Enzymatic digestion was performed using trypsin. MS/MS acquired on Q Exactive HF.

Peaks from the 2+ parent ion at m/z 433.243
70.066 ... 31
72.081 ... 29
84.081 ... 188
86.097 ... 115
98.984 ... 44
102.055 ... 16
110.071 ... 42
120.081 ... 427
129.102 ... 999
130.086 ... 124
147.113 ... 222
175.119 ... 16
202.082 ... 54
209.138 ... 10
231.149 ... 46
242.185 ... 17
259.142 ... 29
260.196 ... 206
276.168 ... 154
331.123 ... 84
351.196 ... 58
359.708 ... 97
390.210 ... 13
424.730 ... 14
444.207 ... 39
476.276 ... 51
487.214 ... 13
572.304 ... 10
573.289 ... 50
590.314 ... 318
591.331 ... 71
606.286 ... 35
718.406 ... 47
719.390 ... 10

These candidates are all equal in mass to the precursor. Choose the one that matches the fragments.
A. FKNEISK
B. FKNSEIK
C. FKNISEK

Which one? B, FKNSEIK. b and y ions matched: 7 for A, 9 for B and 7 for C.

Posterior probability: 0.99
Identified fragments: 147.11 -> y1; 260.20 -> y2; 476.28 -> y4; 590.31 -> y5; 718.41 -> y6; 359.71 -> y6++; 276.17 -> b2; 390.21 -> b3; 606.29 -> b5; 129.10 -> y1-H2O; 130.09 -> y1-NH3; 242.19 -> y2-H2O; 572.30 -> y5-H2O; 573.29 -> y5-NH3; 351.20 -> y6-NH3++; 259.14 -> b2-NH3; 424.73 -> parent-NH3++; 202.08 -> internal NS; 331.12 -> internal NSE; 444.21 -> internal NSEI; 84.08 -> imm(K-NH3); 86.10 -> imm(L/I); 102.06 -> imm(E); 120.08 -> imm(F)